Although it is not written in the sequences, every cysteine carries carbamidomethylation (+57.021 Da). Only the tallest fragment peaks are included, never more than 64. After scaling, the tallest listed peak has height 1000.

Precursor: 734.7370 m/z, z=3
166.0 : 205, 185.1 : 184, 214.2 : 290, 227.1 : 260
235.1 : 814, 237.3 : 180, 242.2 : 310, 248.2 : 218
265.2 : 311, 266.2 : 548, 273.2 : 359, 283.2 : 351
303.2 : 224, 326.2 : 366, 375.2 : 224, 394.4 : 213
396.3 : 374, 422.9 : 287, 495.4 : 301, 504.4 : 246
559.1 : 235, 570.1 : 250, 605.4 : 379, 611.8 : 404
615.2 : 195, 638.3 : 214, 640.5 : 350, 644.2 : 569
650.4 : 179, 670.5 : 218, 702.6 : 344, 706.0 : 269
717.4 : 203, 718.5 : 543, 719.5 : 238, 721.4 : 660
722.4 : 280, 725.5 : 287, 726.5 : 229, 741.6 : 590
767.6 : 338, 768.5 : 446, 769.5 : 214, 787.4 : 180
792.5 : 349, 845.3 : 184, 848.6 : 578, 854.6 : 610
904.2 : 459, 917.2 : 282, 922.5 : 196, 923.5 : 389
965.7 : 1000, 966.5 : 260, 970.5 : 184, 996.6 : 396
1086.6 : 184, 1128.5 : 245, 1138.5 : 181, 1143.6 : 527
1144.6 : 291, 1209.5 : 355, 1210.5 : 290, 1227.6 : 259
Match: K[+8.0142]K[+8.0142]PHASVGTHGYMAPEVLQK[+8.0142] (confident, 99%)
Modifications: a heavy SILAC label on K1, a heavy SILAC label on K2 and a heavy SILAC label on K20
Calculated mass: 2201.1841 Da
Explained intensity: 49%
Order not shown by the fragments: A5-T9, P15-E16, Q19-K20
Peak assignments: 248.2 = y4++; 265.2 = y2-H2O; 273.2 = b2; 283.2 = y2; 396.3 = y3; 495.4 = y4; 559.1 = b11++; 570.1 = b16+++; 611.8 = y17+++; 640.5 = b12++; 644.2 = y18+++; 706.0 = b13++; 721.4 = y6; 722.4 = y6 M+1; 741.6 = b14++; 792.5 = y7; 848.6 = y16++; 854.6 = b16++; 904.2 = b17++; 917.2 = y17++; 922.5 = b9; 923.5 = y8; 965.7 = y18++; 1086.6 = y9; 1143.6 = y10; 1144.6 = y10 M+1

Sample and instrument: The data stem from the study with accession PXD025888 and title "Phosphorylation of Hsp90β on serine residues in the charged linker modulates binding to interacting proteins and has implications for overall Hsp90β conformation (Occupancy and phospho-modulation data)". The sample is from Homo sapiens. MS instrument: Orbitrap Fusion. Fragments were measured at unit resolution, so match them within 0.5 m/z.